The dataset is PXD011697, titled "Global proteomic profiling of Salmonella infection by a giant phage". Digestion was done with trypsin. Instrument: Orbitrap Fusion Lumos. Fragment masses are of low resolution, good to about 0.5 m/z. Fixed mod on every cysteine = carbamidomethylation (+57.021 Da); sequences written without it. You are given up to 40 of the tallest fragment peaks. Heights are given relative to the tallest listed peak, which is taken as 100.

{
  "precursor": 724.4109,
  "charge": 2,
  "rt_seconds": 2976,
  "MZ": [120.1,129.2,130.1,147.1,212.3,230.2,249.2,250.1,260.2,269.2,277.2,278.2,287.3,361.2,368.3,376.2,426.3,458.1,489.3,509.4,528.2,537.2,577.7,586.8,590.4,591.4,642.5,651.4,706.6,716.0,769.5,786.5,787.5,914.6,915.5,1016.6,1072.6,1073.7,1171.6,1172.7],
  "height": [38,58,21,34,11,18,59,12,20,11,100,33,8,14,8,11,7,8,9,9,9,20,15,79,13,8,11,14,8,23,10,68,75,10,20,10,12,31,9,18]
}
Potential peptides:
1. FEVGTKPVTQTLK | 99%
Modifications: none | Formula: C66H110N16O20 | Monoisotopic mass: 1446.8082 Da | Error: -0.7 ppm | Matched intensity: 56% | Bond coverage: 9 of 12 | Measured neutral mass: 1446.807 Da
Interpreted peaks: 277.2 = b2 | 586.8 = y11++ | 786.5 = y7 | 249.2 = a2 | 129.2 = y1-H2O | 147.1 = y1 | 260.2 = y2 | 537.2 = y10++ | 361.2 = y3 | 590.4 = y5 | 1072.6 = y10 | 376.2 = b3 | 914.6 = y8 | 769.5 = y7-NH3 | 489.3 = y4 | 1171.6 = y11 or b11-NH3 | 458.1 = y8++